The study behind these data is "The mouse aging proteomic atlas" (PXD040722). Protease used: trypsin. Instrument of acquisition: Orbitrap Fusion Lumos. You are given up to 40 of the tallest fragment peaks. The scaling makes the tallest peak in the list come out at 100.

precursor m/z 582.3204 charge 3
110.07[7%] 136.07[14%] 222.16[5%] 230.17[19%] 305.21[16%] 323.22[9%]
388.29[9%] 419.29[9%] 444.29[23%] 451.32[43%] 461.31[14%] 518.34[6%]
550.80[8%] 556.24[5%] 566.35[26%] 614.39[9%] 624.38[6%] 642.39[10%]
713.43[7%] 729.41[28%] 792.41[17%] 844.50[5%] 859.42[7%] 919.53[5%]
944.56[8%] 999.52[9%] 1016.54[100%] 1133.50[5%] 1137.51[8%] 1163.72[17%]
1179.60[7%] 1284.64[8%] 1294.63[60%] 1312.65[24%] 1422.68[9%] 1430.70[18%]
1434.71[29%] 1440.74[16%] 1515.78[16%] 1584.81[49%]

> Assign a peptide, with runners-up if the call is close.
#1 (+304.21)-RPTANGDYDK(+304.21) 99%

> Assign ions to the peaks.
1016.54 = b7, 1294.63 = b9, 451.32 = y1, 729.41 = y3, 566.35 = y2, 305.21 = intact tag, 136.07 = Imm-Y, 461.31 = b1, 642.39 = b3-17, 999.52 = b7-17, 1284.64 = y9, 1179.60 = b8, 713.43 = b4-17, 844.50 = b5, 556.24 = int PTANGD

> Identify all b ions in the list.
b1, b5, b7, b8 and b9.

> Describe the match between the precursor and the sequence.
-0.4 ppm, based on a calculated m/z of 582.3206.

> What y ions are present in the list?
y1, y2, y3 and y9.